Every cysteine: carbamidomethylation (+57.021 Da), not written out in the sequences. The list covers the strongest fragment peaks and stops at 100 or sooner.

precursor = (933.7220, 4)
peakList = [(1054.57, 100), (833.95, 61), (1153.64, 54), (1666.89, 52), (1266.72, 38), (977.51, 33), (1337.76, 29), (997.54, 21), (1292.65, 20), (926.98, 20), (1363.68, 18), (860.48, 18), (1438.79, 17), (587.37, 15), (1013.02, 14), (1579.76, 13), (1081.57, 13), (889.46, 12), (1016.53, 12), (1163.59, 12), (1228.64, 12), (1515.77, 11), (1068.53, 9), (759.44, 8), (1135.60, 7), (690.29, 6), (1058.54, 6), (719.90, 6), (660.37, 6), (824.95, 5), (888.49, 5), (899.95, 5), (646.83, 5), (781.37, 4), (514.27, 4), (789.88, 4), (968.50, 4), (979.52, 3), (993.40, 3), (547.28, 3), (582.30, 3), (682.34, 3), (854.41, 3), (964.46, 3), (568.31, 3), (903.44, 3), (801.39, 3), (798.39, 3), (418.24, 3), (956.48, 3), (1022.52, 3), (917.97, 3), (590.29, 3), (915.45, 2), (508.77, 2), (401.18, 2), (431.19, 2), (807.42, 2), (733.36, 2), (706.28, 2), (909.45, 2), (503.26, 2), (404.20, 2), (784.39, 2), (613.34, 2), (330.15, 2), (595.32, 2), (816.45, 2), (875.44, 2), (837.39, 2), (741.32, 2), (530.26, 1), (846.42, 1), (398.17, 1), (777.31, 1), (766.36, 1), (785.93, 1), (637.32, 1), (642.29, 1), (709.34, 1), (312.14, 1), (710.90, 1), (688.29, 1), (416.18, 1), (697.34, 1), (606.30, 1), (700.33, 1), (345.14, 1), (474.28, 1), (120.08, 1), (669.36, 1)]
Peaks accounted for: 120.08 immonium F, 312.14 int PMT-H2O, 330.15 int PMT, 345.14 int TDQ, 401.18 int PMTA, 416.18 int ATDQ, 418.24 y4, 474.28 int GLFR, 508.77 b9++, 514.27 int PMTAL, 530.26 y5-NH3, 547.28 y5, 568.31 y11-H2O++, 582.30 b10++, 587.37 b5, 613.34 int PMTALV, 646.83 b11++, 660.37 y6, 682.34 b12++, 706.28 int PGM[Oxidation]QFE, 710.90 y14-H2O++, 719.90 y14++, 759.44 y7, 781.37 b14-H2O++, 824.95 y16-H2O++, 833.95 y16++, 854.41 b15++, 860.48 y8, 888.49 b8, 889.46 y17-H2O++, 917.97 y18-H2O++, 926.98 y18++, 968.50 y19-H2O++, 977.51 y19++, 979.52 y9-H2O, 997.54 y9, 1013.02 y20++, 1016.53 b9, 1054.57 y10, 1068.53 y21-NH3++, 1153.64 y11, 1163.59 b10, 1266.72 y12, 1292.65 b11, 1337.76 y13, 1363.68 b12, 1438.79 y14, 1515.77 b14-CH4SO, 1579.76 b14, 1666.89 y16
Call: IGLFRPGM[Oxidation]QFEATDQATGEPMTALVGHTVLEATAR
Est. probability: 0.99
Modified residues: oxidation on M8 | Calculated mass: 3730.8447 Da | Precursor error: +3.8 ppm | Explained intensity: 85% | Bonds covered: 22 of 34 | From protein: Rhoptry protein 4 (ROP4, Q5Y808) | Residues: 265-299

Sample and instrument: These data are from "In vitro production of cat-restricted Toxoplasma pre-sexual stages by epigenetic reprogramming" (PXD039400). The study covers Homo sapiens and Toxoplasma gondii RH. Sample conditions: strain: RH AP2XII-1 mAID / AP2XI-2 mAID; material: infected human foreskin fibroblast cells; genotype: AP2XII-1 and AP2XI-2 conditional double knockdown (auxin-inducible degron); treatment: indole-3-acetic acid (AP2 depletion); time: 48 h; medium: DMEM with 10% fetal bovine serum. Digestion enzyme: trypsin. The instrument in this experiment was Q Exactive HF.